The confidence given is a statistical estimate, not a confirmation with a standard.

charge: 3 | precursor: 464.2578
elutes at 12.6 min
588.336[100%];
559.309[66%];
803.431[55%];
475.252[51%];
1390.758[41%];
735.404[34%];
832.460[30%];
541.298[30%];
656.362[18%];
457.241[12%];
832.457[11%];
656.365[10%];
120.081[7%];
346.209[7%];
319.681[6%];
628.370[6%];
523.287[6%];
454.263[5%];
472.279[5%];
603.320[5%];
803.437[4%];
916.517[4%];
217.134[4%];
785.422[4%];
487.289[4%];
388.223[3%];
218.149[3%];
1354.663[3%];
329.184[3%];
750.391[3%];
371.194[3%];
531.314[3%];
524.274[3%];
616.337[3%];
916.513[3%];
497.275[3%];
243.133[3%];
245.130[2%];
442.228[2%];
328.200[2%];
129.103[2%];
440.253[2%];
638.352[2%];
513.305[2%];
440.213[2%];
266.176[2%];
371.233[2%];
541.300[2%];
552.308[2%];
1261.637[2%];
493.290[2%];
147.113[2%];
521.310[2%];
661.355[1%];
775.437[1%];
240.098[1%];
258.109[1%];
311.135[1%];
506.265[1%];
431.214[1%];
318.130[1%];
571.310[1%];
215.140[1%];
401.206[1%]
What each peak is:
mz,ion
147.113,y1
218.149,y2
346.209,y3
475.252,y4
588.336,y5
735.404,y6
832.457,y7
371.233,b3
472.279,b4
559.309,b5
656.362,b6
803.431,b7
916.513,b8
523.287,b9(2+)
129.103,y1-H2O
328.200,y3-H2O
329.184,y3-NH3
457.241,y4-H2O
571.310,y5-NH3
454.263,b4-H2O
541.298,b5-H2O
638.352,b6-H2O
319.681,b6-H2O(2+)
785.422,b7-H2O
531.314,a5
628.370,a6
775.437,a7
1390.758,p
215.140,int LE-CO
217.134,int PF-CO
240.098,int EQ-H2O
243.133,int LE
245.130,int PF
258.109,int EQ
318.130,int ETS
371.194,int IEQ
431.214,int LETS
442.228,int IEQA
120.081,imm. F
Match: KLETSPFIEQAK
How sure: 0.99
Intensity explained: 84%
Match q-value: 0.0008
Source protein: Heat shock protein 83 (Tb10.26.1080, Q389P1)
Organism: Trypanosoma brucei

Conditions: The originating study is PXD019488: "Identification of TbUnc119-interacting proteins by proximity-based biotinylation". Source organism: Trypanosoma brucei. The study seeks binding partners of the cargo carrier protein Unc119 in Trypanosoma brucei, to test for a lipidated intraflagellar transport pathway. BioID2 biotin ligase was fused to the N- or C-terminus of TbUnc119 and expressed from a cumate-inducible system in procyclic cells. Biotinylated proteins were affinity-purified and identified by LC-MS/MS with emPAI scoring. Experimental condition: strain: procyclic form; material: cells; genotype: N-terminal BioID2 fusion of TbUnc119 (3HA-BioID2-TbUnc119), cumate-inducible; treatment: proximity biotinylation bait: TbUnc119; extract: streptavidin affinity-purified biotinylated proteins, on-bead trypsin digest. For digestion, trypsin was used. Data were collected on TripleTOF 5600.